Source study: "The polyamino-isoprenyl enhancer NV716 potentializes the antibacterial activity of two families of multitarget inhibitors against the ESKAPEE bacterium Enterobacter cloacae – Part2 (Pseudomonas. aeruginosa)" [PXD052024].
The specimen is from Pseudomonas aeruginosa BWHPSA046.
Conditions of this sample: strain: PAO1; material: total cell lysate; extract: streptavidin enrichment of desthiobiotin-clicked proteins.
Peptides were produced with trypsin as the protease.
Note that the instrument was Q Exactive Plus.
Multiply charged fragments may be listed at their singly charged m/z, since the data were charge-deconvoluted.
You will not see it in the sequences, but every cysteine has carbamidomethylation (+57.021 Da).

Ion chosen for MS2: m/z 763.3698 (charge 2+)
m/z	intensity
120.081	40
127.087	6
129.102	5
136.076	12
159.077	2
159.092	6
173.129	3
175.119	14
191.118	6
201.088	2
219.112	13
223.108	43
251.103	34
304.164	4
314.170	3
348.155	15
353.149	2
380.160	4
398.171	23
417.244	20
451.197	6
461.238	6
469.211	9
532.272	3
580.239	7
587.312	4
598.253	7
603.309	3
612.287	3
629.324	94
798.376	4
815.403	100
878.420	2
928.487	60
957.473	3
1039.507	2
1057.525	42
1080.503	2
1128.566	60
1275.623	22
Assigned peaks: y6 815.403 | y5 629.324 | y9 1128.566 | y7 928.487 | a2 223.108 | y8 1057.525 | imm(F) 120.081 | b2 251.103 | b3 398.171 | y3 417.244 | int(FAE) 348.155 | y1 175.119 | int(FA) 219.112 | imm(Y) 136.076 | b4 469.211 | b5 598.253 | b5-18 580.239 | imm(W) 159.092 | int(FA-28) 191.118 | b4-18 451.197 | int(FAEL) 461.238 | y6-17 798.376 | b3-18 380.160 | y2 304.164 | y4 532.272 | int(AEL) 314.170 | int(AE) 201.088
Assignment: SYFAELWPDLER, probability 99%
Elemental formula: C72H100N16O21 | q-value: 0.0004 | Organism: Pseudomonas aeruginosa | Order not shown by the fragments: S1-Y2